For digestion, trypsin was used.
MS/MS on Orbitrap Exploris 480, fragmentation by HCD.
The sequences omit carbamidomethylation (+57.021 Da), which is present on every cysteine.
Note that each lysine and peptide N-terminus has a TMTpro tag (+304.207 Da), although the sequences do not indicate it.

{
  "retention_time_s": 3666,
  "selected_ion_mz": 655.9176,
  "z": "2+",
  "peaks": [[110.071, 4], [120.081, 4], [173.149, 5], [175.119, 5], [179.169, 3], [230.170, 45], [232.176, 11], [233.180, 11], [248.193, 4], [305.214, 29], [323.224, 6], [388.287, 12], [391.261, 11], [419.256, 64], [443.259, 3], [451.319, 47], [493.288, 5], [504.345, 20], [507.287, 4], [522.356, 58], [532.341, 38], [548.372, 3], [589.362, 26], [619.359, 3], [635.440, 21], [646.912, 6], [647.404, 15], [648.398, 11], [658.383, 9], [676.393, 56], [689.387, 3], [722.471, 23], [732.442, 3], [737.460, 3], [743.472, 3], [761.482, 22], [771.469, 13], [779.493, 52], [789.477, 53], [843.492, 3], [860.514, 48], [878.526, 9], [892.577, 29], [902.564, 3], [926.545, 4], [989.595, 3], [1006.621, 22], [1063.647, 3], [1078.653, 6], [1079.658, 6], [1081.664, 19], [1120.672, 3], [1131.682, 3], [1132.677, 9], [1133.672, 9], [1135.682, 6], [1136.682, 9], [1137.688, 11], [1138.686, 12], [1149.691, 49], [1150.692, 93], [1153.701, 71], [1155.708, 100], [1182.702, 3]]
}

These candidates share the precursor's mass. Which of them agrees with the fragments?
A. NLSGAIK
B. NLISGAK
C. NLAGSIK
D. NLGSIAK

NLGSIAK (D). Matches (b and y ions) = 8 for A, 8 for B, 6 for C and 12 for D.

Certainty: very high
Ions assigned: intact tag (305.214); a1 (391.261); b1 (419.256); y1 (451.319); a2 (504.345); y2 (522.356); b2 (532.341); b3 (589.362); y3 (635.440); p-18^2 (646.912); p-17^2 (647.404); a4 (648.398); b4-18 (658.383); b4 (676.393); y4 (722.471); y5-18 (761.482); b5-18 (771.469); y5 (779.493); b5 (789.477); b6-17 (843.492); b6 (860.514); y6 (892.577)